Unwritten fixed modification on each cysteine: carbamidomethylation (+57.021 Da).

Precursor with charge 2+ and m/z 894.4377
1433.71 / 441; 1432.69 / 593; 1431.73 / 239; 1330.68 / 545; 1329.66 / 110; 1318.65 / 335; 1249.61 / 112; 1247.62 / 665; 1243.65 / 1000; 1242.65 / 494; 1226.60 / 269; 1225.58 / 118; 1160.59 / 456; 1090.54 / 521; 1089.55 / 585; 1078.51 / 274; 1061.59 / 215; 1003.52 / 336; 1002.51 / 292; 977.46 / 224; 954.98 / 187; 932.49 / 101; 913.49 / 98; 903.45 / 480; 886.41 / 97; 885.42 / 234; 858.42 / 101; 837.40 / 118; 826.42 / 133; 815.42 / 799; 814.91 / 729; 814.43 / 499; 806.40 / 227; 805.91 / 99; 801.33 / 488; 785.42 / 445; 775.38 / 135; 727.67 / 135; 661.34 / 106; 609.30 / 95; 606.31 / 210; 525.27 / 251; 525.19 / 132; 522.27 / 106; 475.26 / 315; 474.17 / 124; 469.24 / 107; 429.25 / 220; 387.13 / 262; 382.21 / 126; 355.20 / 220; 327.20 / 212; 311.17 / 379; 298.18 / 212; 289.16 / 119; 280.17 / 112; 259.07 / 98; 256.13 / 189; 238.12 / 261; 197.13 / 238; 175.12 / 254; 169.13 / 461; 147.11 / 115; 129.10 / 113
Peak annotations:
175.12 y1+
238.12 b3-H2O+
256.13 b3+
289.16 y2+
311.17 PVN internal
327.20 a4+
355.20 b4+
382.21 PVNA internal
469.24 b5+
475.26 y4+
522.27 b6-H2O+
609.30 b7-H2O+
661.34 y5+
775.38 y6+
805.91 y15-H2O++
806.40 y15-NH3++
814.91 y15++
815.42 y15++ 13C
858.42 y16++
885.42 parent-NH3++
886.41 y7-NH3+
903.45 y7+
1002.51 y8+
1003.52 y8+ 13C
1089.55 y9+
1160.59 y10+
1247.62 y11+
1318.65 y12+
1432.69 y13+
Possible sequences: {"ASPVNASASVQNWSVNR selected as M+1": 0.90}
Calculated mass: 1785.8758 Da
Protein's organism: Homo sapiens

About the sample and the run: Taxon: Homo sapiens. The digestion used trypsin. Frag. method: HCD.